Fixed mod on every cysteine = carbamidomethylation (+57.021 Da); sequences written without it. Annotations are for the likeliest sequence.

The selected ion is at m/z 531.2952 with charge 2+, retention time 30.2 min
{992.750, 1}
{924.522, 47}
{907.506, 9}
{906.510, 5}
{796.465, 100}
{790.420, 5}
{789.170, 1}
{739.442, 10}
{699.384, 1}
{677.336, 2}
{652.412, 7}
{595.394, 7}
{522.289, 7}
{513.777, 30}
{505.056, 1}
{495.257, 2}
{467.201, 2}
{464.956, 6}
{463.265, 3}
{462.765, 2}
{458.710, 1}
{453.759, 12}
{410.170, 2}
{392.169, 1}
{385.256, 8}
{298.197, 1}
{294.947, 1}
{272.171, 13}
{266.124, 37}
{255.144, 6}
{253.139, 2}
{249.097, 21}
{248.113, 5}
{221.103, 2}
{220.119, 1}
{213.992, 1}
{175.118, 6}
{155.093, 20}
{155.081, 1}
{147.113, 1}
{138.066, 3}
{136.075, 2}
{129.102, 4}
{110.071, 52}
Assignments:
ion	m/z
y1 +R	175.12
y2 +P	272.17
y3 +L	385.26
y5 +PI	595.39
y5++	298.20
y6 +G	652.41
y7 +S	739.44
y8 +G	796.47
y9 +Q	924.52
y9++	462.77
b2 +HQ	266.12
b5 +GSG	467.20
b7 +PI	677.34
b8 +L	790.42
y2-NH3	255.14
y9-H2O	906.51
y9-NH3	907.51
y9-H2O++	453.76
b2-H2O	248.11
b2-NH3	249.10
b4-H2O	392.17
p-H2O++	522.29
internal-GP	155.08
immonium H	110.07
y9++ isotope	463.27
Leading candidate: HQGSGPILPR
Reliability: 0.99
Elemental formula: C46H76N16O13; Theoretical neutral mass: 1060.5778 Da; Precursor error: -1.8 ppm; Explained intensity: 81%; Backbone bonds with an ion: 8 of 9; Source protein: Kallikrein-10 (KLK10, O43240); Residues: 122-131; Observed mass: 1060.576 Da; Order not fixed by the main ion series: P6-I7

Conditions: Taxonomy: Homo sapiens. Fragmented by HCD.